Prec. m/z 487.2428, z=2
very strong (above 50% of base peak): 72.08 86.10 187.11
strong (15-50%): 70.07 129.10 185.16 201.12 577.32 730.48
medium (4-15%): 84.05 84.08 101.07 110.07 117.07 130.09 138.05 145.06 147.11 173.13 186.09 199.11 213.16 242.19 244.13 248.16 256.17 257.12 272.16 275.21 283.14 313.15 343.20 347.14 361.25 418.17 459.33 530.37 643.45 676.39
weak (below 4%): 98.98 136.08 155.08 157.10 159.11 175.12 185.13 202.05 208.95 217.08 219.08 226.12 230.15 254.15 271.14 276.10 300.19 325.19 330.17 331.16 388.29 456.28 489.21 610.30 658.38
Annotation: 187.11 (y2); 300.19 (y3); 219.08 (b2); 347.14 (b3); 418.17 (b4); 489.21 (b5); 155.08 (b2-CH4SO); 283.14 (b3-CH4SO); 610.30 (b7-CH4SO); 257.12 (int. AGQ); 271.14 (int. QAA); 70.07 (imm(P)); 84.05 (imm(Q-NH3)); 86.10 (imm(L/I)); 101.07 (imm(Q))
Putative IDs:
* AM[Oxidation]QAAGQIPA, firm, 99%
Modified residues: oxidation on M2; Molecular formula: C40H68N12O14S; Monoisotopic mass: 972.4699 Da; Intensity explained: 36%; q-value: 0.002; Protein: Splicing factor U2AF 65 kDa subunit (U2AF2, P26368); Protein's organism: Homo sapiens; Observed mass: 972.471 Da; Specificity: one end was not made by the enzyme

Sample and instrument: The sample is from Homo sapiens. The sample: material: nuclear extract of leukemia cells; treatment: anti-BRD4 pull-down; extract: BRD4 immunopurification, on-bead digest. Protein cleavage by trypsin. The instrument was Q Exactive, and the fragmentation method was HCD.